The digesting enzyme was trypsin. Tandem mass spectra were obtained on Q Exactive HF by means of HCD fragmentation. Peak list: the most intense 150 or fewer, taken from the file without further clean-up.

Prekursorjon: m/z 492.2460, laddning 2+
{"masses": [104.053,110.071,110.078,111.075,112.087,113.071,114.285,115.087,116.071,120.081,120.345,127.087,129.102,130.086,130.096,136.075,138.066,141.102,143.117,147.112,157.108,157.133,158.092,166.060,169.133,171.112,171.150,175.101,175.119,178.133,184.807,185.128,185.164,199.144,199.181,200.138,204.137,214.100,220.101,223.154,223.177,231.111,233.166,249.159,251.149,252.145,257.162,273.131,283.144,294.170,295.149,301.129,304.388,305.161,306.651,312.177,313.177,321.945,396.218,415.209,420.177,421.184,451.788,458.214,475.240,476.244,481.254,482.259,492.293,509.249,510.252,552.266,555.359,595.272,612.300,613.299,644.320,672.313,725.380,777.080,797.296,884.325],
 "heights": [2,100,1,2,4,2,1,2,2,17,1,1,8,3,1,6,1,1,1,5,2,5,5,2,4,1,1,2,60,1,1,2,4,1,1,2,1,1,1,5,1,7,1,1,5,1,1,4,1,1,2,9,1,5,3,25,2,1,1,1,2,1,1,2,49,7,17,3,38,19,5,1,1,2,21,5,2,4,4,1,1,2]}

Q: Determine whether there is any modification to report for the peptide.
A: Yes. To report: cyclisation to pyroglutamate on the N-terminus.

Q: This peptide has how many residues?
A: A total of 7 residues.

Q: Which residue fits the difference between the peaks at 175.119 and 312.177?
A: The spacing of 137.058 matches histidine (H), whose residue mass is 137.059.

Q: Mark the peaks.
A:
175.12	y1 +R
312.18	y2 +H
475.24	y3 +Y
612.30	y4 +H
306.65	y4++
725.38	y5 +L
509.25	b4
672.31	b5 +Y
157.11	y1-H2O
158.09	y1-NH3
295.15	y2-NH3
458.21	y3-NH3
595.27	y4-NH3
231.11	a2
481.25	a4
644.32	a5
223.15	int LH-CO
251.15	int LH
273.13	int HY-CO
301.13	int HY
110.07	immonium H
112.09	immonium R-NH3
120.08	immonium F
136.08	immonium Y
111.08	immonium H isotope
313.18	y2 isotope
476.24	y3 isotope
482.26	a4 isotope
510.25	b4 isotope
613.30	y4 isotope

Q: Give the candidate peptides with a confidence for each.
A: [-17.0265]-QFLHYHR, probability 0.98